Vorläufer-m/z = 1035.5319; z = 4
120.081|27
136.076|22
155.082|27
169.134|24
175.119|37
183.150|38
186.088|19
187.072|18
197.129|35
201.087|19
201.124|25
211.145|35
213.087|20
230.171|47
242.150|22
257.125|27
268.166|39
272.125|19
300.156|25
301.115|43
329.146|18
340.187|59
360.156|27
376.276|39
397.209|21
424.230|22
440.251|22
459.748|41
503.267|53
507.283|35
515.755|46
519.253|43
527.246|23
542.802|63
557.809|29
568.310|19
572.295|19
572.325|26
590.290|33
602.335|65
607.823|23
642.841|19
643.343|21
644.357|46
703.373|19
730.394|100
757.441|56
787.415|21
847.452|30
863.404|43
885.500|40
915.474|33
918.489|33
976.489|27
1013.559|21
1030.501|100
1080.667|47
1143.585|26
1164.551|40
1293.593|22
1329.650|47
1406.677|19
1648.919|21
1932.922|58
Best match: [+229.1629]-SADVQGQDIGEIVGLGPLEVPVTNDLEGMLC[+57.0215]LASQER (confidence 0.99)
Mods: a TMT 6/10/11-plex tag on the N-terminus and carbamidomethylation on C31
Formula: C173[13C]4H293N46[15N]O62S2
Cleavages seen: 18 of 36
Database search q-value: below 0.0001
Precursor neutral mass: 4138.098 Da
Peaks accounted for: 175.119 -> y1 | 519.253 -> y4 | 590.290 -> y5 | 703.373 -> y6 | 863.404 -> y7 | 976.489 -> y8 | 1164.551 -> y10 | 1293.593 -> y11 | 1406.677 -> y12 | 1932.922 -> y17 | 503.267 -> b3 | 602.335 -> b4 | 730.394 -> b5 | 787.415 -> b6 | 915.474 -> b7 | 1030.501 -> b8 | 1143.585 -> b9 | 1329.650 -> b11 | 268.166 -> LGP internal | 300.156 -> IGE internal | 301.115 -> GQD internal | 340.187 -> PLE internal | 397.209 -> GPLE internal | 527.246 -> PVTND internal | 230.171 -> whole tag

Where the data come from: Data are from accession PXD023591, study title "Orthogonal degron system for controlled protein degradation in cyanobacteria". The sample originates from Synechococcus elongatus PCC 7942 = FACHB-805. Conditions of this sample: strain: PCC 7942; method: TMT labelling, nanoLC-MS/MS Q Exactive HF-X, HCD DDA; mixed conditions: uninduced, 2 h induced, 4 h induced degron system (3 replicates each). Digestion protease: trypsin.